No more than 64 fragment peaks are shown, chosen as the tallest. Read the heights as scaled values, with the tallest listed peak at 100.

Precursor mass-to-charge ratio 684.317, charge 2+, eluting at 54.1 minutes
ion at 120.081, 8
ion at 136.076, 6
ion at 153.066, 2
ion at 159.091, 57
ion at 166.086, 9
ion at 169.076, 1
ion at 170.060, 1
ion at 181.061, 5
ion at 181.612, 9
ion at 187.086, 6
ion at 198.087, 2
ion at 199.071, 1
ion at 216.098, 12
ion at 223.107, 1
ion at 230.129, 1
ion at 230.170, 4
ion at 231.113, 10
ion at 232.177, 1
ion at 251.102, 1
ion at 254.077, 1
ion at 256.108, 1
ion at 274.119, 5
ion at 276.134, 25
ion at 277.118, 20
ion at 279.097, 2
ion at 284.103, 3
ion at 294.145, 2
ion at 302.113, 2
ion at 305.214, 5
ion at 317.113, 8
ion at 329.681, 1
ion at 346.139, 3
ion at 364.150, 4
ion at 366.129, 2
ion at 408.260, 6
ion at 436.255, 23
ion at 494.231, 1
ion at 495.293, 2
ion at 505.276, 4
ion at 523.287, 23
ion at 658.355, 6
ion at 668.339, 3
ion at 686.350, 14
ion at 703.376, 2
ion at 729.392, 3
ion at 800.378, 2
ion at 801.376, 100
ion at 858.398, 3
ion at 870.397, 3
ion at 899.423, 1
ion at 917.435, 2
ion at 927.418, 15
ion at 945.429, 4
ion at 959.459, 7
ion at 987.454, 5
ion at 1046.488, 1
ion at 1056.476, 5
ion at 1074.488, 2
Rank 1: (+304.21)-MSYDWSQF (prob. 99%)
Modifications: a TMTpro tag on the N-terminus | Theoretical neutral mass: 1366.6188 Da | Explained intensity: 80% | Cleavages seen: 7 of 7 | Protein: Complex I intermediate-associated protein 30, mitochondrial (NDUFAF1, Q9Y375) | Protein positions: 198-205 | Neutral mass: 1366.619 Da | Order not shown by the fragments: none
Labelled peaks:
| m/z | ion |
|---|---|
| 120.08 | Imm-F |
| 136.08 | Imm-Y |
| 159.09 | Imm-W |
| 166.09 | y1 |
| 198.09 | int(SQ-H2O) |
| 216.10 | int(SQ) |
| 223.11 | int(SY-CO) |
| 251.10 | int(SY) |
| 256.11 | int(WS-H2O) |
| 274.12 | int(WS) |
| 276.13 | y2-H2O |
| 277.12 | y2-NH3 |
| 279.10 | int(YD) |
| 294.15 | y2 |
| 302.11 | int(DW) |
| 305.21 | cleaved tag |
| 364.15 | y3-NH3 |
| 366.13 | int(SYD) |
| 408.26 | a1 |
| 436.26 | b1 |
| 495.29 | a2 |
| 505.28 | b2-H2O |
| 523.29 | b2 |
| 658.36 | a3 |
| 668.34 | b3-H2O |
| 686.35 | b3 |
| 801.38 | b4 |
| 959.46 | a5 |
| 987.45 | b5 |
| 1046.49 | a6 |
| 1056.48 | b6-H2O |
| 1074.49 | b6 |

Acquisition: Sample from Homo sapiens. Sample details: material: Merkel cell carcinoma cells. Proteolysis: trypsin. The instrument was Orbitrap Eclipse, and the fragmentation method was HCD.